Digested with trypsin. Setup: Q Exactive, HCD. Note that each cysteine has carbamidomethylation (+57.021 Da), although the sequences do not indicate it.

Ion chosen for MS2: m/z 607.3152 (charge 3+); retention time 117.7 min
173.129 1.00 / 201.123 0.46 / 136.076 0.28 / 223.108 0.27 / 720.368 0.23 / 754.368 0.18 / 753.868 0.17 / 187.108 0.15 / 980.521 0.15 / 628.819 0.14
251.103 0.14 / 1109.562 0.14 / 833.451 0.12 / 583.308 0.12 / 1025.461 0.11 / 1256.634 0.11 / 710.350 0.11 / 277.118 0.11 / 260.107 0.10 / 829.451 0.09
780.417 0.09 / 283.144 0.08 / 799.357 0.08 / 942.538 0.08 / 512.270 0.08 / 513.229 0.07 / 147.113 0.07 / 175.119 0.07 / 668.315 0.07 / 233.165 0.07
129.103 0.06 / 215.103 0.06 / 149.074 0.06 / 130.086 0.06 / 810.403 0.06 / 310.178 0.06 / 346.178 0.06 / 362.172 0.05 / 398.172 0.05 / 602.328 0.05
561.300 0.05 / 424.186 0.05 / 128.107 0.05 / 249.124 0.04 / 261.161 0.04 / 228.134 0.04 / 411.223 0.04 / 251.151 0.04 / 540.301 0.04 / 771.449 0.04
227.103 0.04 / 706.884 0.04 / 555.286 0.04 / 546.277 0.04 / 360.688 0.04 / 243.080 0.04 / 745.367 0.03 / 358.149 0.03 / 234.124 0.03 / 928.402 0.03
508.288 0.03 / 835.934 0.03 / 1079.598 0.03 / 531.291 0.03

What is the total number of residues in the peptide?
Residues: 15.

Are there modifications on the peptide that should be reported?
No reportable modification.

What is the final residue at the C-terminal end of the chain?
K = lysine.

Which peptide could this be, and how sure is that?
{"SLISYFEFLHATTYK": 0.99}

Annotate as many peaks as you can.
147.113 -> y1, 310.178 -> y2, 411.223 -> y3, 512.270 -> y4, 583.308 -> y5, 720.368 -> y6, 360.688 -> y6^2, 833.451 -> y7, 980.521 -> y8, 1109.562 -> y9, 555.286 -> y9^2, 1256.634 -> y10, 628.819 -> y10^2, 710.350 -> y11^2, 753.868 -> y12^2, 810.403 -> y13^2, 201.123 -> b2, 129.103 -> y1-H2O, 130.086 -> y1-NH3, 546.277 -> y9-H2O^2, 173.129 -> a2, 223.108 -> internal SY-CO, 233.165 -> internal FL-CO, 249.124 -> internal FE-CO, 251.103 -> internal SY, 251.151 -> internal LH, 261.161 -> internal FL, 277.118 -> internal FE, 398.172 -> internal SYF, 424.186 -> internal FEF, 136.076 -> imm(Y), 754.368 -> y12^2 13C